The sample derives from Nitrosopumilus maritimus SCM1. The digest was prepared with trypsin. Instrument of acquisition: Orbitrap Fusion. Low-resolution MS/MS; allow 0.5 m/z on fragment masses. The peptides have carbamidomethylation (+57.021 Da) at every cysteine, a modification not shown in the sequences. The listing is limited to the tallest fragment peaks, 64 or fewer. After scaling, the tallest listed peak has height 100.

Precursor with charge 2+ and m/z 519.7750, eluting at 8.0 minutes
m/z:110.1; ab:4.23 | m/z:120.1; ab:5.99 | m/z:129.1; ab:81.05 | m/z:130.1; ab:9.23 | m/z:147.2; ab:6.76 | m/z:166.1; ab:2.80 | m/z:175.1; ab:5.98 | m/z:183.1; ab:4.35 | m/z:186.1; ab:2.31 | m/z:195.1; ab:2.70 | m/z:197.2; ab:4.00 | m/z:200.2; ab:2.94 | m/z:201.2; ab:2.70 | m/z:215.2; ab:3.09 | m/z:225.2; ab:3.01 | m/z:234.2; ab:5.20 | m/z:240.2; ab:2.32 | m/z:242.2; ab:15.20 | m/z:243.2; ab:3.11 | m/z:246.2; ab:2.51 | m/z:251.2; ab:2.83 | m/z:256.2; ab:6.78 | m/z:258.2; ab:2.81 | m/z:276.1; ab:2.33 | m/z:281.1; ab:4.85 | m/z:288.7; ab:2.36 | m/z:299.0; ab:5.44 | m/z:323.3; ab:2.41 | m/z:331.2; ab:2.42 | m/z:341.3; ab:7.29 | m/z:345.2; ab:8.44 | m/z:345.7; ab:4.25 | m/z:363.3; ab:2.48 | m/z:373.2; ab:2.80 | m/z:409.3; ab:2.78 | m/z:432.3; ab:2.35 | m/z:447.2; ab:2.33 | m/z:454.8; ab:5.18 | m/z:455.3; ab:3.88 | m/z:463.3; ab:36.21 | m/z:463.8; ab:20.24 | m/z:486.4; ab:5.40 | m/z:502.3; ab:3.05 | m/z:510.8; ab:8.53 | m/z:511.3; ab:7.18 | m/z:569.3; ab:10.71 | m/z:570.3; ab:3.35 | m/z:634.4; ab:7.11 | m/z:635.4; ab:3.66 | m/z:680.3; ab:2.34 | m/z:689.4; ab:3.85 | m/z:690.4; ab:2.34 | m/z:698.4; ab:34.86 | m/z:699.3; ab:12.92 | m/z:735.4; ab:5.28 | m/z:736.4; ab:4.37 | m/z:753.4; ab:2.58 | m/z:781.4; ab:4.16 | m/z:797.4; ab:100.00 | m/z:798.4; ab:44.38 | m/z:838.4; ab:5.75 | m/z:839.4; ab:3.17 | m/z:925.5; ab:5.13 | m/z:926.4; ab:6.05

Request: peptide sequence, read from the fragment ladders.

In neutral form, the 2+ precursor at m/z 519.7750 has a mass of 1037.535 Da.

y series, C-terminal end first, starting from the mass of water plus a proton (19.018):
y1 175.1: +156.1 = R
y2 246.2: +71.1 = A
y3 409.3: +163.1 = Y
y4 569.3: +160.0 = C(+57.02)
y5 698.4: +129.1 = E
y6 797.4: +99.0 = V
y7 925.5: +128.1 = K/Q
What is left from the last y ion to MH+: 113.0 = L/I

b ions: N-terminus first, starting mass one proton (1.007):
b2 242.2: +241.2 = a gap (could be K/Q + L/I, in either order)
b3 341.3: +99.1 = V

The spectrum matches IKVECYAR, whose calculated mass is 1037.533 Da. The steps do not tell L from I or K from Q, so the letters chosen there are not shown by the ladders.

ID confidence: very strong
Peak assignments: y6 = 797.4, y6 iso1 = 798.4, y7++ = 463.3, y5 = 698.4, b2 = 242.2, y5 iso1 = 699.3, y4 = 569.3, precursor-H2O++ = 510.8, b3 = 341.3, y1 = 175.1, y7 = 925.5, y4 iso1 = 570.3, b2-NH3 = 225.2, y3 = 409.3, y2 = 246.2, b3-H2O = 323.3, y5-H2O = 680.3